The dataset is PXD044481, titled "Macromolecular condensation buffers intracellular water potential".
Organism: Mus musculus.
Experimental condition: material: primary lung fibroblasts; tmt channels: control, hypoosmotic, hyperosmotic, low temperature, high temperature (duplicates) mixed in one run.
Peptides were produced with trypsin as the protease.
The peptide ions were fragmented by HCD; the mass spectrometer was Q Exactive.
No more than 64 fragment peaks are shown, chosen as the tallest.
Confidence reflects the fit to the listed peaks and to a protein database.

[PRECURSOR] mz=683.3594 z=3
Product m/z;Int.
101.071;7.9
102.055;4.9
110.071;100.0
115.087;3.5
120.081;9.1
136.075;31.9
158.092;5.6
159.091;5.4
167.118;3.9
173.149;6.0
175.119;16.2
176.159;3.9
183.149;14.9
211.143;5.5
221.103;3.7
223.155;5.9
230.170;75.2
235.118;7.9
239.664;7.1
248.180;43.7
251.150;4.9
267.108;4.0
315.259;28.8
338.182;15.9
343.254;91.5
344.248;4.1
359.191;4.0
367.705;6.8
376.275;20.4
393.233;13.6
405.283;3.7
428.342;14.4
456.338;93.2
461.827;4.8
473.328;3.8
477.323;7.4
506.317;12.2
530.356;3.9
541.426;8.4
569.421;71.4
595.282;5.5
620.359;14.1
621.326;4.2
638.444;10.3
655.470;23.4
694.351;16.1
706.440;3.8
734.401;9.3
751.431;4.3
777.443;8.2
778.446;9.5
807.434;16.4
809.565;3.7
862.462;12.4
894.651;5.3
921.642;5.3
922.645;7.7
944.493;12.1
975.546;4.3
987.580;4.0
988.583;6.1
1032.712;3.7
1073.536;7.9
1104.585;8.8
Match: (tmt)-YINNQLEHLVQEYR 99%
PTMs: a TMT 6/10/11-plex tag on the N-terminus
Chemical formula: C89[13C]4H143N24[15N]O27
Error: -6.1 ppm
Explained intensity: 40%
Observed mass: 2047.056 Da
Fragment assignments:
ion	m/z
imm(H)	110.071
intact tag	230.170
imm(Y)	136.075
y6	807.434
y1	175.119
y5	694.351
y2	338.182
b3	620.359
b1	393.233
b5	862.462
b2	506.317
y7	944.493
b4	734.401
b7	1104.585
imm(Q)	101.071
y8	1073.536
y1-NH3	158.092
y4	595.282
imm(E)	102.055
b6	975.546
b8^2+	621.326